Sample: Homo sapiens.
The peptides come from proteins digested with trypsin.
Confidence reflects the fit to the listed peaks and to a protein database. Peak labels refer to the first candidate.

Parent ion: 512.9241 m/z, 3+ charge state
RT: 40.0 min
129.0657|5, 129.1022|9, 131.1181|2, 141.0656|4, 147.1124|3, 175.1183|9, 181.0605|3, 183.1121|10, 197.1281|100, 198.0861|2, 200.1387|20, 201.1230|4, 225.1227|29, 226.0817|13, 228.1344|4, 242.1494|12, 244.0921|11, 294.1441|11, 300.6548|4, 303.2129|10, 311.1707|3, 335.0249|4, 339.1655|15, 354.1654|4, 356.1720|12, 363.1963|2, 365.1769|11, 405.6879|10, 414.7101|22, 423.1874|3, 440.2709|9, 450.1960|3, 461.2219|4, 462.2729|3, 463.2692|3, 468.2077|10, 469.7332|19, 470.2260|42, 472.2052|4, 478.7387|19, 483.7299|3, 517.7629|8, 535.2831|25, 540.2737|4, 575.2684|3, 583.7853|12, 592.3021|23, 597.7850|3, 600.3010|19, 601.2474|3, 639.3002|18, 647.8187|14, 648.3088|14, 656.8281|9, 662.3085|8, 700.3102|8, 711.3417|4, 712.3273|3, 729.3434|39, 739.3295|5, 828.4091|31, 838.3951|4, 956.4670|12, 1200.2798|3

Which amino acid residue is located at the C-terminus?
K (lysine).

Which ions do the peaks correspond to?
147.1124: y1+ +K
303.2129: y2+ +R
440.2709: y3+ +H
600.3010: y4+ +C[Carbamidomethyl]
300.6548: y4++
729.3434: y5+ +E
365.1769: y5++
828.4091: y6+ +V
414.7101: y6++
956.4670: y7+ +Q
478.7387: y7++
535.2831: y8++ +L
592.3021: y9++ +N
656.8281: y10++ +E
225.1227: b2+ +[Gln->pyro-Glu]-QL
354.1654: b3+ +E
468.2077: b4+ +N
129.1022: y1-H2O+
356.1720: y5-H2O++
469.7332: y7-H2O++
470.2260: y7-NH3++
583.7853: y9-NH3++
647.8187: y10-H2O++
648.3088: y10-NH3++
450.1960: b4-H2O+
197.1281: a2+
200.1387: int(NL-CO)
226.0817: int(EN-H2O)
228.1344: int(NL)
242.1494: int(LQ)
244.0921: int(EN)

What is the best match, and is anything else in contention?
[Gln->pyro-Glu]-QLENLQVEC[Carbamidomethyl]HRK
Reliability: high

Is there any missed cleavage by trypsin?
Yes: after R11 (1 in all).

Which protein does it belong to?
Kinesin heavy chain isoform 5A (KIF5A, Q12840), residues 607 to 618.